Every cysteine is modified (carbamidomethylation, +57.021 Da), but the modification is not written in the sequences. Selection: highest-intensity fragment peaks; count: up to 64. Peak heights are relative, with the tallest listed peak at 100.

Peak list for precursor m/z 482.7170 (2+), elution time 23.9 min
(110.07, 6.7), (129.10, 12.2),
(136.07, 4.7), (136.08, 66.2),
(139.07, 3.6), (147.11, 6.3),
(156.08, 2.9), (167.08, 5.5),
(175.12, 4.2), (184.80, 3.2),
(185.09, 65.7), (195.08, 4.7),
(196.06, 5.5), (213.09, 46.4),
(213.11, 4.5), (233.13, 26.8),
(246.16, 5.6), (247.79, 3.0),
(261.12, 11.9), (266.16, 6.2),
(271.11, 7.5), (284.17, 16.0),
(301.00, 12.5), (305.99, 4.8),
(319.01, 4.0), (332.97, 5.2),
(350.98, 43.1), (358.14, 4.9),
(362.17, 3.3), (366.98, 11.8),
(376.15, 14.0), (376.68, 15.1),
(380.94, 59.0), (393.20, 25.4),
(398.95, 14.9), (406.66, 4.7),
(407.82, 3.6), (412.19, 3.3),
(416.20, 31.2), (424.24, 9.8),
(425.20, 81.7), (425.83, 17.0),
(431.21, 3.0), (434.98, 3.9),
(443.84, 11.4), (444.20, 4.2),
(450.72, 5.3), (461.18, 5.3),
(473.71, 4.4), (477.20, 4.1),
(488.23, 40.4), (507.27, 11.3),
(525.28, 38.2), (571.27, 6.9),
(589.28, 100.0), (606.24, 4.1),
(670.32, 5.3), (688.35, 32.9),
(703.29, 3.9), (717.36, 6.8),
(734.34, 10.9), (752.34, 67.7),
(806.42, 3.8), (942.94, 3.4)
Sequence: DPYTGM[Oxidation]HK
Probability correct: 99%
PTMs: oxidation on M6; Theoretical neutral mass: 963.4120 Da; Mass error: +7.7 ppm; Share of listed intensity explained: 71%; Bonds covered: 7 of 7; Taxon: Homo sapiens; Precursor neutral mass: 963.419 Da; Residues whose order the peaks leave open: none
Peak assignments: 110.07 [imm(H)], 129.10 [y1-H2O], 136.08 [imm(Y)], 147.11 [y1], 185.09 [a2], 195.08 [b2-H2O], 213.09 [b2], 233.13 [int. PY-CO], 261.12 [int. PY], 266.16 [y2-H2O], 284.17 [y2], 358.14 [b3-H2O], 362.17 [int. PYT], 376.15 [b3], 376.68 [y6^2], 393.20 [y7-CH4SO^2], 416.20 [y7-H2O^2], 425.20 [y7^2], 431.21 [y3], 450.72 [precursor-CH4SO^2], 473.71 [precursor-H2O^2], 477.20 [b4], 488.23 [y4], 525.28 [y5-CH4SO], 571.27 [y5-H2O], 589.28 [y5], 688.35 [y6-CH4SO], 734.34 [y6-H2O], 752.34 [y6]

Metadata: The sample analysed here came from Homo sapiens. The protease here was trypsin. Fragmentation used: HCD.